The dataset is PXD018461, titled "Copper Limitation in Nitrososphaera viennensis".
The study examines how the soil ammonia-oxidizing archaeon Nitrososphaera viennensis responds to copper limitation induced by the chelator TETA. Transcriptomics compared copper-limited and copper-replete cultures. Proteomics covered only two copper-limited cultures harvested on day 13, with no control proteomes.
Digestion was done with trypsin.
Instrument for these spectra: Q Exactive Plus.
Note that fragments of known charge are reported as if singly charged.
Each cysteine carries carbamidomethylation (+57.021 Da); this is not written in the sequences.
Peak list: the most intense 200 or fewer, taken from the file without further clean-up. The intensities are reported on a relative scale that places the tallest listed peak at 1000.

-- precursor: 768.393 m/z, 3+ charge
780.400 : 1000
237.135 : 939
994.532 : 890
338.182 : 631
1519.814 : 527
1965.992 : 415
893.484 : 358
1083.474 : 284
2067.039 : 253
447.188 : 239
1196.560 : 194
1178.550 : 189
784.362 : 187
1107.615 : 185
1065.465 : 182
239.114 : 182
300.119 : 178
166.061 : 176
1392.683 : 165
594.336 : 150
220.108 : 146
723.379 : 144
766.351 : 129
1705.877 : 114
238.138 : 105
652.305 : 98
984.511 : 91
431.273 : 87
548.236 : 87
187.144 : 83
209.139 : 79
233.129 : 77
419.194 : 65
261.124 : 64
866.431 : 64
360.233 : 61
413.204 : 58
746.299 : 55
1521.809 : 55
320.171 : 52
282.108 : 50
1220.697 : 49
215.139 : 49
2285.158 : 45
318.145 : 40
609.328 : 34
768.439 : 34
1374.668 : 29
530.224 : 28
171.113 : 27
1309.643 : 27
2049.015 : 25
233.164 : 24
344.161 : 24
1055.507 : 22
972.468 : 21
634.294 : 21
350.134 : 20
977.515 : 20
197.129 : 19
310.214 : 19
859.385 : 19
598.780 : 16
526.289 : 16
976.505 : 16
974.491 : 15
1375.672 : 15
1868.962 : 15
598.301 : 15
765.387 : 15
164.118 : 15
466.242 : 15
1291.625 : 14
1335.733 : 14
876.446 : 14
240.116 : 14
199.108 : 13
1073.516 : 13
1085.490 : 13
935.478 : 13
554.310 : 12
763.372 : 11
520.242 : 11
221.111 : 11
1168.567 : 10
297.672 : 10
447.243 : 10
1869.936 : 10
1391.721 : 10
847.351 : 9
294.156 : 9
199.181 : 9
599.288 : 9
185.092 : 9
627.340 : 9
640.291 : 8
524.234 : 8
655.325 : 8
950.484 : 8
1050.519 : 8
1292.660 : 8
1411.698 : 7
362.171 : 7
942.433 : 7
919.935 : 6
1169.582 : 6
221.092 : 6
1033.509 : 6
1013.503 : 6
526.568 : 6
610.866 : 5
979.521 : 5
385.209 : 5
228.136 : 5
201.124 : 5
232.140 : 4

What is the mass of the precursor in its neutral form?
The expression (m/z − 1.00728) × 3 evaluates to 2302.157 Da.

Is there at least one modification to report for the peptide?
Modifications to report: none.

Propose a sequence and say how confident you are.
VHTPYGEPSDLITIGEYAGRK
Conf.: high

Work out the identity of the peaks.
171.113 is int(IG) | 185.092 is int(PS) | 187.144 is int(IT-CO) | 197.129 is int(IT-H2O) | 199.108 is int(TP) | 209.139 is a2 | 215.139 is int(IT) | 221.092 is int(YG) | 233.129 is int(PY-CO) | 237.135 is b2 | 238.138 is b2 iso1 | 239.114 is int(HT) | 240.116 is int(HT) iso1 | 261.124 is int(PY) | 282.108 is int(PSD-H2O) | 297.672 is y5²⁺ | 300.119 is int(PSD) | 318.145 is int(PYG) | 320.171 is b3-H2O | 338.182 is b3 | 344.161 is int(TPY-H2O) | 350.134 is int(YGE) | 360.233 is y3 | 362.171 is int(TPY) | 413.204 is int(PSDL) | 419.194 is int(TPYG) | 431.273 is y4 | 447.188 is int(PYGE) | 447.243 is y8²⁺ | 526.289 is int(PSDLI) | 554.310 is y10²⁺ | 594.336 is y5 | 598.301 is b5 | 598.780 is b11²⁺ | 655.325 is b6 | 723.379 is y6 | 763.372 is y7-NH3 | 766.351 is b7-H2O | 780.400 is y7 | 784.362 is b7 | 893.484 is y8 | 972.468 is b18²⁺ | 974.491 is y18-H2O²⁺ | 994.532 is y9 | 1065.465 is b10-H2O | 1083.474 is b10 | 1107.615 is y10 | 1168.567 is a11 | 1178.550 is b11-H2O | 1196.560 is b11 | 1220.697 is y11 | 1291.625 is b12-H2O | 1309.643 is b12 | 1335.733 is y12 | 1392.683 is b13-H2O | 1519.814 is y14 | 1705.877 is y16 | 1965.992 is y18 | 2049.015 is y19-H2O | 2067.039 is y19

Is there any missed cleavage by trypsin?
Uncut after R20; total 1.

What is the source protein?
Purine nucleoside phosphorylase (NVIE_017220, A0A060HR46), residues 28 to 48.